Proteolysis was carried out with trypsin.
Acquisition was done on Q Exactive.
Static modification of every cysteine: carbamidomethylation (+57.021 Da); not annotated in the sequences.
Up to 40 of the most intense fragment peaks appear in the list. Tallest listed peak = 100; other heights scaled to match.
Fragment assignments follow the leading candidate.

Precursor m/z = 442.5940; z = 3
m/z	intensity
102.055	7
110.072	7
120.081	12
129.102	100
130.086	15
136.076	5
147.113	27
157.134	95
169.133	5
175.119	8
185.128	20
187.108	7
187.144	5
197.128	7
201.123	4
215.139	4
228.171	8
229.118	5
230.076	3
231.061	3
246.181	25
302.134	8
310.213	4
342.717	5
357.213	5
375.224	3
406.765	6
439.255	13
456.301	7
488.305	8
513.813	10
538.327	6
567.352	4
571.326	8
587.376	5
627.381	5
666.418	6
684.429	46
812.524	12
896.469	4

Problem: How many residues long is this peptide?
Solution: Peptide length = 12 residues.

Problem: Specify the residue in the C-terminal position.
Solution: The residue is lysine (K).

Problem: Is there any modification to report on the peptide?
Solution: Yes, the peptide has deamidation on N4.

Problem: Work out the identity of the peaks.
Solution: 102.055 [Imm-E], 129.102 [y1-H2O], 130.086 [y1-NH3], 147.113 [y1], 157.134 [a2], 169.133 [internal PV-CO], 185.128 [b2], 197.128 [internal PV], 201.123 [internal LD-CO], 228.171 [y2-H2O], 229.118 [internal LD], 231.061 [internal DN(deam)], 246.181 [y2], 310.213 [internal PVL], 342.717 [y6(2+)], 357.213 [y3-H2O], 375.224 [y3], 406.765 [y7(2+)], 439.255 [internal PVLE], 456.301 [y8(2+)], 488.305 [y4], 513.813 [y9(2+)], 538.327 [internal PVLEV], 571.326 [y10(2+)], 587.376 [y5], 666.418 [y6-H2O], 684.429 [y6], 812.524 [y7]

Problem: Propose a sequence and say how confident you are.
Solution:
#1 ALDN(deam)VKPVLEVK (confident)